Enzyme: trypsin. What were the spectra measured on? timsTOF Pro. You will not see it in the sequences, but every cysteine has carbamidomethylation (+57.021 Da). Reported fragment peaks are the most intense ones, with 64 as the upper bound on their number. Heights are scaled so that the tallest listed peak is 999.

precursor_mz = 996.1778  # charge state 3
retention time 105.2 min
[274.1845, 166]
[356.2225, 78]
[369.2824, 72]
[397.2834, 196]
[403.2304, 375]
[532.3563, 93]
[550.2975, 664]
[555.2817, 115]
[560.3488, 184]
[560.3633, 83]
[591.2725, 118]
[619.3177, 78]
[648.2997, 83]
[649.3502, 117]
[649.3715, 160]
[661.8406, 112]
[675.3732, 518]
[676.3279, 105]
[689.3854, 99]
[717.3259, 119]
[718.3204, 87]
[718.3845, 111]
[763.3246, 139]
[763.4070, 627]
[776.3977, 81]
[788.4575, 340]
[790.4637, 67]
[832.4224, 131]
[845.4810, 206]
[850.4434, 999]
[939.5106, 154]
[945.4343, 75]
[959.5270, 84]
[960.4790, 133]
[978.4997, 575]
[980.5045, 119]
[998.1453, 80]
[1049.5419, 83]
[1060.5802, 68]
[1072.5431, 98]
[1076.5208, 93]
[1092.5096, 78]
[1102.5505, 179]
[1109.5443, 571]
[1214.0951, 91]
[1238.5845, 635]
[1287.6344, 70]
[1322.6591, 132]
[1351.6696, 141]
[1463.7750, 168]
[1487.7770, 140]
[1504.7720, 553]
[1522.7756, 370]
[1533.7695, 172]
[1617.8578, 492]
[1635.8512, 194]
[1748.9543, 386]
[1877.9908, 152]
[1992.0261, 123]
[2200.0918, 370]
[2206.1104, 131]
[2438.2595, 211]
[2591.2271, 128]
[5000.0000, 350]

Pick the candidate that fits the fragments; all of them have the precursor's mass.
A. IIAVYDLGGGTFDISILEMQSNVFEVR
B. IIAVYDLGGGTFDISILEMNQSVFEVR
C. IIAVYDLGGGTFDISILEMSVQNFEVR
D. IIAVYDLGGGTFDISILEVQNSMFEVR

Candidate A: IIAVYDLGGGTFDISILEMQSNVFEVR. Matches (b and y ions) = 26 for A, 24 for B, 23 for C and 22 for D.

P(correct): 0.99
What each peak is:
274.18  y2
403.23  y3
550.30  y4
649.37  y5
763.41  y6
850.44  y7
978.50  y8
1109.54  y9
555.28  y9^2+
1238.58  y10
1351.67  y11
676.33  y11^2+
776.40  y13^2+
1214.10  y22^2+
397.28  b4
560.35  b5
675.37  b6
788.46  b7
845.48  b8
959.53  b10
1060.58  b11
1322.66  b13
1522.78  b15
1635.85  b16
1748.95  b17
1877.99  b18
832.42  y7-18
960.48  y8-18
1092.51  y9-17
1533.77  y13-18
1504.77  b15-18
1617.86  b16-18
2206.11  b21-18